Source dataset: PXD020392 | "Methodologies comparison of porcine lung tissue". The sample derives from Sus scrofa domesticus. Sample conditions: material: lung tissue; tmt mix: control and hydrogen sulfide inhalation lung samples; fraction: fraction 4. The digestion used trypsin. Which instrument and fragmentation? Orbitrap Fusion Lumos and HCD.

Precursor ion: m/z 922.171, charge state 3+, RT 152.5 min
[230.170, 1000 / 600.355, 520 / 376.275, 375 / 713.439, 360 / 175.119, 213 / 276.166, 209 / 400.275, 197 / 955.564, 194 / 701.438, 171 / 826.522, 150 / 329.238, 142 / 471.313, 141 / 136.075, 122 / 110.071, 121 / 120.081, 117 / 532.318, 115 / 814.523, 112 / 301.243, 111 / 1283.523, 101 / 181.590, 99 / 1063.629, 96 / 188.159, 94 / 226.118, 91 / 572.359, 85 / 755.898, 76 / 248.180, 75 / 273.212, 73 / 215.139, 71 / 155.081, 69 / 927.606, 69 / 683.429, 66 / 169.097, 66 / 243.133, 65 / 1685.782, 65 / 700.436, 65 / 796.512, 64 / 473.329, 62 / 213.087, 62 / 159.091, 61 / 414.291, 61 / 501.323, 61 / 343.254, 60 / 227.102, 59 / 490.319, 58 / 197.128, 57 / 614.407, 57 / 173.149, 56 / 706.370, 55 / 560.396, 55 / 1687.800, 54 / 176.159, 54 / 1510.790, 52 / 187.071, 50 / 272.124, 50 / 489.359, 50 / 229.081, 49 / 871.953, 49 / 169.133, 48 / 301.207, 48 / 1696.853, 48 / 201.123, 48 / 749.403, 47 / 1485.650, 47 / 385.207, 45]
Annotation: 230.170 = cleaved tag, 600.355 = b4, 713.439 = b5, 175.119 = y1, 276.166 = y2, 400.275 = b2, 955.564 = b7, 826.522 = b6, 329.238 = b1, 471.313 = b3, 532.318 = y7^2+, 301.243 = a1, 1063.629 = y7, 572.359 = a4, 755.898 = y12^2+, 706.370 = y6, 1510.790 = y12, 272.124 = internal AAE, 1696.853 = y14, 385.207 = internal AAEI
Peptide: [TMT6plex]-VAAEILEIADTSSGDK[TMT6plex]TSLETR (0.99)
PTMs: a TMT 6/10/11-plex tag on the N-terminus and a TMT 6/10/11-plex tag on K16
Molecular formula: C112[13C]8H204N28[15N]2O43
Calculated monoisotopic mass: 2763.4908 Da
Cleavages seen: 13 of 21
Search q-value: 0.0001
Observed mass: 2763.491 Da
Order not shown by the fragments: A9-D10, T11-D15, T17-E20